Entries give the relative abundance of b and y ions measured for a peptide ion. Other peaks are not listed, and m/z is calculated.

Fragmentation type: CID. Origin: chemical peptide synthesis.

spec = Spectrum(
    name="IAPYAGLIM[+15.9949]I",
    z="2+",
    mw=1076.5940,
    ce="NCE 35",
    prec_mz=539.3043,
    mz_array=[185.128, 279.137, 282.181, 392.221, 445.245, 505.305, 516.282, 562.327, 573.303, 633.364, 686.387, 799.471, 893.480, 946.507, 964.517],
    intensity_array=[90, 719, 10, 999, 480, 679, 949, 669, 639, 589, 939, 749, 260, 490, 10],
    assignment=["b_2", "y_2", "b_3", "y_3", "b_4", "y_4", "b_5", "y_5", "b_6", "y_6", "b_7", "b_8", "y_8", "b_9", "y_9"]
)

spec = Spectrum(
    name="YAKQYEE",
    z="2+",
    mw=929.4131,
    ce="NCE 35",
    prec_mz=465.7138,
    mz_array=[148.060, 235.108, 246.134, 277.103, 363.203, 384.182, 392.187, 440.166, 491.261, 568.225, 654.325, 696.320, 767.357, 783.367],
    intensity_array=[400, 350, 100, 50, 70, 160, 539, 80, 50, 70, 180, 939, 190, 999],
    assignment=["y_1", "b_2", "b_4++", "y_2", "b_3", "y_6++", "b_6++", "y_3", "b_4", "y_4", "b_5", "y_5", "y_6", "b_6"]
)

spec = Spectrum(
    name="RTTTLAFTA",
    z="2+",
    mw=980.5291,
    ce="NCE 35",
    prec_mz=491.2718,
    mz_array=[191.103, 338.171, 396.224, 409.208, 446.748, 460.251, 573.336, 644.373, 791.441],
    intensity_array=[120, 90, 70, 20, 999, 10, 50, 160, 350],
    assignment=["y_2", "y_3", "b_7++", "y_4", "b_8++", "b_4", "b_5", "b_6", "b_7"]
)

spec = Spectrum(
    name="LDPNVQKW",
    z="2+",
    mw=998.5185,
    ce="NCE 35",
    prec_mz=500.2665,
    mz_array=[205.097, 229.118, 333.192, 386.211, 443.725, 461.251, 539.282, 560.319, 667.341, 674.362, 771.415, 795.436],
    intensity_array=[40, 90, 30, 999, 20, 30, 40, 20, 30, 10, 270, 50],
    assignment=["y_1", "b_2", "y_2", "y_6++", "y_7++", "y_3", "b_5", "y_4", "b_6", "y_5", "y_6", "b_7"]
)

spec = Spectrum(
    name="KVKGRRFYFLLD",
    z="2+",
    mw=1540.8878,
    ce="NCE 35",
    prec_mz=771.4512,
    mz_array=[518.314, 569.388, 591.848, 648.390, 657.870, 670.345, 704.932, 707.404, 725.489, 973.514, 1182.689, 1295.774, 1314.732],
    intensity_array=[50, 75, 125, 325, 100, 25, 999, 50, 50, 50, 75, 50, 175],
    assignment=["b_8++", "b_5", "b_9++", "b_10++", "y_10++", "y_5", "b_11++", "y_11++", "b_6", "y_7", "b_9", "b_10", "y_10"]
)

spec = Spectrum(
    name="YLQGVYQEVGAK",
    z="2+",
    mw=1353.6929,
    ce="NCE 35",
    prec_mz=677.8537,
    mz_array=[275.171, 277.155, 374.240, 397.706, 405.213, 462.235, 503.282, 539.780, 561.303, 596.322, 631.341, 724.366, 794.404, 852.425, 893.473, 950.494, 981.468, 1078.553, 1080.536, 1137.557, 1191.637, 1208.595],
    intensity_array=[110, 140, 80, 30, 210, 50, 80, 659, 330, 60, 170, 70, 999, 60, 110, 749, 40, 230, 100, 30, 10, 60],
    assignment=["y_3", "b_2", "y_4", "y_7++", "b_3", "b_4", "y_5", "y_10++", "b_5", "y_11++", "y_6", "b_6", "y_7", "b_7", "y_8", "y_9", "b_8", "y_10", "b_9", "b_10", "y_11", "b_11"]
)